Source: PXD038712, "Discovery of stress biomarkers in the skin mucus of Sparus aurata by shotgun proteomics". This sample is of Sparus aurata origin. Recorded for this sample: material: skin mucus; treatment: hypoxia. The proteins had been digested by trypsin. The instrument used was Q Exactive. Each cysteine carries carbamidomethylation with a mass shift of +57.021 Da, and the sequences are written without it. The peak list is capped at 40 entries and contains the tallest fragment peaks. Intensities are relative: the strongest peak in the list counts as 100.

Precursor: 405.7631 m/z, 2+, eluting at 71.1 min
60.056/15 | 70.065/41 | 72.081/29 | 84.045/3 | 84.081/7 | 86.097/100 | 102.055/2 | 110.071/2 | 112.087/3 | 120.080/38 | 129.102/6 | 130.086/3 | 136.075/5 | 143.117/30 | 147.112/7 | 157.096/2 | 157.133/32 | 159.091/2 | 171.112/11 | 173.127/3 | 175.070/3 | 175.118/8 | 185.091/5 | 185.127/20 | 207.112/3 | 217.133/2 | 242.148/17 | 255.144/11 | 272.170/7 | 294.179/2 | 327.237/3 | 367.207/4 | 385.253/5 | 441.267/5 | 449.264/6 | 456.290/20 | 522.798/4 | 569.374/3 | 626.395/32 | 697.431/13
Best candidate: LAGLALPR
Match probability: 99%
Runners-up: -
Modified residues: none
Molecular formula: C37H67N11O9
Share of listed intensity explained: 69%
Bond coverage: 7 of 7
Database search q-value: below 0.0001
Protein: Dual specificity protein phosphatase 23 (DUSP23, A0A671WCN5)
Organism: Sparus aurata
Precursor neutral mass: 809.512 Da
Peak labels:
70.07  imm. P
86.10  imm. L/I
112.09  imm. R-NH3
143.12  internal GL-CO
157.13  a_2+
171.11  internal GL
175.12  y_1+
185.13  b_2+
242.15  b_3+
255.14  y_2-NH3+
272.17  y_2+
385.25  y_3+
456.29  y_4+
569.37  y_5+
626.40  y_6+
697.43  y_7+